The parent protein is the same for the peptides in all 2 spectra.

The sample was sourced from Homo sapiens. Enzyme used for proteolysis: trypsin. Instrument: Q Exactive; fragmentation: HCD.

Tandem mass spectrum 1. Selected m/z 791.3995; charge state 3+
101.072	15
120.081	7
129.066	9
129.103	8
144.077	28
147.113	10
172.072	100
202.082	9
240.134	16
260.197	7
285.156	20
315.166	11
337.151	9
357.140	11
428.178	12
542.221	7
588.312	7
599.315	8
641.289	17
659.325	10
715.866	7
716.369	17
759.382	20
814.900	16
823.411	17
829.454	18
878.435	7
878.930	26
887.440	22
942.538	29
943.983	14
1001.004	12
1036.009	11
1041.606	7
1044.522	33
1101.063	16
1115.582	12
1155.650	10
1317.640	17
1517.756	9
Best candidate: (+43.01)-QISNLQQSISDAEQRGENALK - 90%
Peak annotations: 147.113 y1; 260.197 y2; 1115.582 y10; 1317.640 y12; 659.325 y12++; 715.866 y13++; 1517.756 y14; 759.382 y14++; 823.411 y15++; 887.440 y16++; 943.983 y17++; 1001.004 y18++; 1044.522 y19++; 1101.063 y20++; 172.072 b1; 285.156 b2; 599.315 b5; 129.103 y1-H2O; 814.900 y15-NH3++; 878.435 y16-H2O++; 878.930 y16-NH3++; 1036.009 y19-NH3++; 144.077 a1; 202.082 int SN; 315.166 int ISN; 101.072 immonium Q

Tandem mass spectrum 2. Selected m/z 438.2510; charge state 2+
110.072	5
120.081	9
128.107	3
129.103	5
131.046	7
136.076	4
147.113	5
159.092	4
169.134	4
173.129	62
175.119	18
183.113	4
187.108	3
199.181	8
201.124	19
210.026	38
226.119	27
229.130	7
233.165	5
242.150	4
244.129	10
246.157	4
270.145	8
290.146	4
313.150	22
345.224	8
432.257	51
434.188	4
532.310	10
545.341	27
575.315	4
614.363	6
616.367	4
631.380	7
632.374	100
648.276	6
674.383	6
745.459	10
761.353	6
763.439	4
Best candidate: (+43.01)-SISISVAR - 90%
Peak annotations: 175.119 y1; 246.157 y2; 345.224 y3; 432.257 y4; 545.341 y5; 632.374 y6; 745.459 y7; 131.046 b1; 244.129 b2; 229.130 y2-NH3; 614.363 y6-H2O; 226.119 b2-H2O; 313.150 b3-H2O; 173.129 int IS-CO; 183.113 int IS-H2O; 187.108 int SV; 201.124 int IS

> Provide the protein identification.
Keratin, type II cytoskeletal 1 (KRT1, P04264).

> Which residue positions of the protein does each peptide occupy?
SISISVAR (75-82), QISNLQQSISDAEQRGENALK (418-438).

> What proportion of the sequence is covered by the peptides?
The peptides cover 29 of the 644 residues, i.e. 5%.